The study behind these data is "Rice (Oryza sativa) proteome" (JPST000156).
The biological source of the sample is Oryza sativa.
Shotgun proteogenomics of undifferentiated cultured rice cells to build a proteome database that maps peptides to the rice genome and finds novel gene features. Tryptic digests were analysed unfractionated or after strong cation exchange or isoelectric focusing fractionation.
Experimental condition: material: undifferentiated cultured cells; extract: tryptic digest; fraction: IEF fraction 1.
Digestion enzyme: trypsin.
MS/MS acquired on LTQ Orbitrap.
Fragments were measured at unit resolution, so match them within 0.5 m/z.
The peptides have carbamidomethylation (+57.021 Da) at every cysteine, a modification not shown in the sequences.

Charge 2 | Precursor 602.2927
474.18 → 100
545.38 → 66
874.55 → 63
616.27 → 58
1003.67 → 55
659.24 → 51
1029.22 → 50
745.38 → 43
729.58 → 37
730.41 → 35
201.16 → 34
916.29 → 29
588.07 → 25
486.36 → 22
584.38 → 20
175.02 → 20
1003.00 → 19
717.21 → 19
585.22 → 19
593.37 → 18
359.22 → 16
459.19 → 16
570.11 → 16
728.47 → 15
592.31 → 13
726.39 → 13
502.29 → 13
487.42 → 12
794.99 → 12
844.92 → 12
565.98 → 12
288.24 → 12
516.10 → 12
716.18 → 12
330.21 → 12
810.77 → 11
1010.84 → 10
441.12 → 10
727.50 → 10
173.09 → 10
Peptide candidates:
1. SLEEEAADALR: 99%
Monoisotopic mass: 1202.5779 Da; Precursor error: -5.9 ppm; Explained intensity: 69%; Bond coverage: 9 of 10; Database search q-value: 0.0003
Peak assignments:
  175.02 y1
  288.24 y2
  359.22 y3
  474.18 y4
  545.38 y5
  616.27 y6
  745.38 y7
  874.55 y8
  1003.67 y9
  502.29 y9^2
  201.16 b2
  330.21 b3
  459.19 b4
  588.07 b5
  659.24 b6
  916.29 b9
  1029.22 b10
  441.12 b4-18
  570.11 b5-18
  173.09 a2
  593.37 prec-18^2